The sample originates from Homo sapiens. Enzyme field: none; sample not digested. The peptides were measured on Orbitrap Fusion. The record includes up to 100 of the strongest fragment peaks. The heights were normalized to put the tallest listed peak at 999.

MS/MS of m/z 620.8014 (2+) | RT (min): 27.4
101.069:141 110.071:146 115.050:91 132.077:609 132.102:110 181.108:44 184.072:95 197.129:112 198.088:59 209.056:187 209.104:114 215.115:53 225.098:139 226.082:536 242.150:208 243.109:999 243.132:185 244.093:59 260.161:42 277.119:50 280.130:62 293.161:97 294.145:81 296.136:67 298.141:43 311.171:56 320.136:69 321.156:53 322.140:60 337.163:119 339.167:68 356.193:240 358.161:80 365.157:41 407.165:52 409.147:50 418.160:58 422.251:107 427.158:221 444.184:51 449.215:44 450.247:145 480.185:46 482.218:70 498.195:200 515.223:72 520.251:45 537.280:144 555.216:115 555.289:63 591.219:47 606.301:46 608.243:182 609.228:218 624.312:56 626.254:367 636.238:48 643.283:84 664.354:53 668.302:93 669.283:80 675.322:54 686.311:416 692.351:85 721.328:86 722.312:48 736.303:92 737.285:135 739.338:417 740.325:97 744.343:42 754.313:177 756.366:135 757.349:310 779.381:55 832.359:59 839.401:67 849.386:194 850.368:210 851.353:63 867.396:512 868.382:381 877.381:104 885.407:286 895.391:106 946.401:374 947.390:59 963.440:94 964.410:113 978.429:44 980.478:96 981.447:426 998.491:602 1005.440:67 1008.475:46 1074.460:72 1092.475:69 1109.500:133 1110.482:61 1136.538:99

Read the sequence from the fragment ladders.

The precursor at m/z 620.8014 with charge 2+ has a neutral mass of 1239.588 Da.

y series, C-terminal residue first, counted from water plus a proton (19.018):
y1 132.102: +113.084 = L/I
y2 260.161: +128.059 = Q
y(n) 686.311: +426.150 = an unassigned stretch
y(n) 757.349: +71.038 = A
y(n) 885.407: +128.058 = Q
y(n) 998.491: +113.084 = L/I
From the final y ion to the full peptide (MH+): 242.10 = maybe N + Q; order not shown

b series, read from the N-terminus, beginning at a proton (1.007):
b2 243.109: +242.102 = maybe N + Q; order not shown
b3 356.193: +113.084 = L/I
b5 555.289: +199.096 = maybe A + Q; order not shown
b6 692.351: +137.062 = H
b7 779.381: +87.030 = S
b9 981.447: +202.066 = maybe A + M, or C + V, or D + S; order not shown
b10 1109.500: +128.053 = Q
Step from the final b ion to the whole peptide (MH+ - H2O): 113.08 = L/I

Together the steps give [242.102 Da]LQAHS[202.066 Da]QL, with each open stretch written as its mass. L = Leu or Ile.

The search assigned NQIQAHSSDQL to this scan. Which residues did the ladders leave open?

242.102: NQ, 242.102 by calculation
202.066: SD, 202.059 by calculation
The peptide's calculated mass is 1239.584 Da.

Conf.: very strong
What each peak is:
243.11,b2
998.49,y9
226.08,b2-NH3
867.40,y8-H2O
981.45,b9
739.34,y7-H2O
686.31,y6
868.38,y8-NH3
757.35,y7
885.41,y8
356.19,b3
427.16,HSSD internal
242.15,y2-H2O
849.39,b8-NH3
243.13,y2-NH3
110.07,imm. H
450.25,IQAH internal
537.28,b5-H2O
225.10,b2-H2O
1109.50,b10
337.16,QAH internal
209.10,AH internal
964.41,b9-NH3
132.10,y1
740.33,y7-NH3
980.48,y9-H2O
668.30,y6-H2O
692.35,b6
669.28,y6-NH3
358.16,y3-NH3
482.22,b9-H2O(2+)
1092.48,b10-NH3
339.17,b3-NH3
296.14,AHS internal
555.29,b5
244.09,DQ internal
418.16,SSDQ internal
779.38,b7
675.32,b6-NH3
215.12,a2
664.35,a6
181.11,AH-CO internal
260.16,y2